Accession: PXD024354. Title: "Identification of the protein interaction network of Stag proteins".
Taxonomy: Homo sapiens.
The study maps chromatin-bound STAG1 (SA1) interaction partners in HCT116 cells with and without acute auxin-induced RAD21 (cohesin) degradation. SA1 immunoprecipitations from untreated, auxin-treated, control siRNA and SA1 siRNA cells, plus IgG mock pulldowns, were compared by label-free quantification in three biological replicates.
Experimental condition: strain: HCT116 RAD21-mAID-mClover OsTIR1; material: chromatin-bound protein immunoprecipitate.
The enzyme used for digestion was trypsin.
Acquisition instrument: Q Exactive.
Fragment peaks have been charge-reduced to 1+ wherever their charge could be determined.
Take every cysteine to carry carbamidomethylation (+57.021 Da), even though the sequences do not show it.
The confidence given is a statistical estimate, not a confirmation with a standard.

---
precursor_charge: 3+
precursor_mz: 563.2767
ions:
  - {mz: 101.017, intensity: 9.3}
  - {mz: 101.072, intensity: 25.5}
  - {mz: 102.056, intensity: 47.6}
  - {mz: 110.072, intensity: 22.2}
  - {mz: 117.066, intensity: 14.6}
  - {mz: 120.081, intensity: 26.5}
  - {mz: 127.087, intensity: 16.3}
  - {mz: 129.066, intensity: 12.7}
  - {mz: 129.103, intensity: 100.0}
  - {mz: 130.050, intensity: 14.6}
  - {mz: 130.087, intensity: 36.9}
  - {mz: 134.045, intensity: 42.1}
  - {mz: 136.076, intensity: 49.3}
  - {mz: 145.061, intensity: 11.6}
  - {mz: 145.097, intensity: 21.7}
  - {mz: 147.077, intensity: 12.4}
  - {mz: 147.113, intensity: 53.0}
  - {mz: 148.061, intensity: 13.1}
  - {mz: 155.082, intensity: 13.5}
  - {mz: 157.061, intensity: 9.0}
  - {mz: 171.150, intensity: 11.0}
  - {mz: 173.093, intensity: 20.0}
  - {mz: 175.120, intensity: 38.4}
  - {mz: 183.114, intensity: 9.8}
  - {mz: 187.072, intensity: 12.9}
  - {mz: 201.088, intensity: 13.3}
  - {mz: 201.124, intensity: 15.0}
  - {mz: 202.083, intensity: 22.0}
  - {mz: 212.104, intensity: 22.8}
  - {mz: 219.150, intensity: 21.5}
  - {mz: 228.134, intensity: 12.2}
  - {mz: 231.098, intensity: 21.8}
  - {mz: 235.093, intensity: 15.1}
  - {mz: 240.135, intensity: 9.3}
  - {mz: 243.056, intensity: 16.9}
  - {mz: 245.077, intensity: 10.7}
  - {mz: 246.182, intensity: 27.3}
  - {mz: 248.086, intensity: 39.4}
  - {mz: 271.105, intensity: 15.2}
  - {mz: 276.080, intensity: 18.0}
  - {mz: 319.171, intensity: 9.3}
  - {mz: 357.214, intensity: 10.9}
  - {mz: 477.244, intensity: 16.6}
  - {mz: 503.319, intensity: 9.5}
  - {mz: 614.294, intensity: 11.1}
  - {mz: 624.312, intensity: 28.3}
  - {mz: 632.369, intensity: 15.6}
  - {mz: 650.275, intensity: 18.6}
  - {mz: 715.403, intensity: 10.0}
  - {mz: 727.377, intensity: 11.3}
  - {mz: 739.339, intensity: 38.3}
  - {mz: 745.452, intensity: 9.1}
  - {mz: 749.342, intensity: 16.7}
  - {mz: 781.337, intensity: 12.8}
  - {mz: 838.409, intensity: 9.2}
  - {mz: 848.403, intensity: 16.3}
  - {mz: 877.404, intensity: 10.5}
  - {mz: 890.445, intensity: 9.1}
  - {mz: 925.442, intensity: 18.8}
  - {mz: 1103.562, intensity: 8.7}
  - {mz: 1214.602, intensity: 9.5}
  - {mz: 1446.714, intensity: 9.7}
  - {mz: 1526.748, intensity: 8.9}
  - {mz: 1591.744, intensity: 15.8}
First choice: SGPNTQNEDIEKEVK
ID confidence: 0.99
Mods: none
Error: +1.3 ppm
Cleavages seen: 8 of 14
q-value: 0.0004
Protein: Ribosome biogenesis protein BMS1 homolog (BMS1, Q14692)
Residues: 796-810
Organism: Homo sapiens
Observed mass: 1686.808 Da
Ion assignments: 147.113 y1, 246.182 y2, 503.319 y4, 632.369 y5, 745.452 y6, 1103.562 y9, 1446.714 y12, 145.061 b2, 129.103 y1-H2O, 130.087 y1-NH3, 357.214 y3-H2O, 1214.602 y10-NH3, 1526.748 y13-NH3, 117.066 a2, 101.072 Imm-Q, 102.056 Imm-E